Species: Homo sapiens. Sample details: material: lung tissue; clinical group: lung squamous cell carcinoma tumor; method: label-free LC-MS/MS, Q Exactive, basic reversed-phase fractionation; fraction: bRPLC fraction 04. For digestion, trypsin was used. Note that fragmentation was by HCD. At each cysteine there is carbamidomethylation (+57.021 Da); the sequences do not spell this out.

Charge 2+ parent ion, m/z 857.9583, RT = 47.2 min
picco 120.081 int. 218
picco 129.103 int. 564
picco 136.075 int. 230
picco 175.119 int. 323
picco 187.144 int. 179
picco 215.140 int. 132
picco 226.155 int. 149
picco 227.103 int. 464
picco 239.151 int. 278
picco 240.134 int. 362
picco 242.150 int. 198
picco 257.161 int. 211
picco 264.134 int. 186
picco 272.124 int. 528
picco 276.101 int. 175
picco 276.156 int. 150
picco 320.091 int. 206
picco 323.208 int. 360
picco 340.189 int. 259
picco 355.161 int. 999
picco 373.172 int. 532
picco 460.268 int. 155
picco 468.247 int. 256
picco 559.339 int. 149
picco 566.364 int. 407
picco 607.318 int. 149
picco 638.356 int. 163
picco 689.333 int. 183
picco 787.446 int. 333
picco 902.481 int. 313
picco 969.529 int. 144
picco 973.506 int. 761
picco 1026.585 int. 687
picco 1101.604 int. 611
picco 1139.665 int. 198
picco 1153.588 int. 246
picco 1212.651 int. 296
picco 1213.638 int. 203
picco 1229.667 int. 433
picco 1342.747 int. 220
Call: [Carbamyl]-DLTIQKADEVVWVR, probability 0.99
Precursor error: -1.7 ppm | Intensity explained: 50% | Bond coverage: 10 of 13 | Organism: Homo sapiens | Residues whose order the peaks leave open: D1-L2, E9-V10, W12-V13
Peaks accounted for: 355.161 b3-H2O+, 973.506 y8+, 1101.604 y9+, 373.172 b3+, 272.124 b2+, 1229.667 y10+, 787.446 y6+, 175.119 y1+, 902.481 y7+, 468.247 b4-H2O+, 1342.747 y11+, 257.161 y2-NH3+, 242.150 int IQ, 187.144 int LT-CO, 460.268 y3+, 559.339 y4+, 215.140 int LT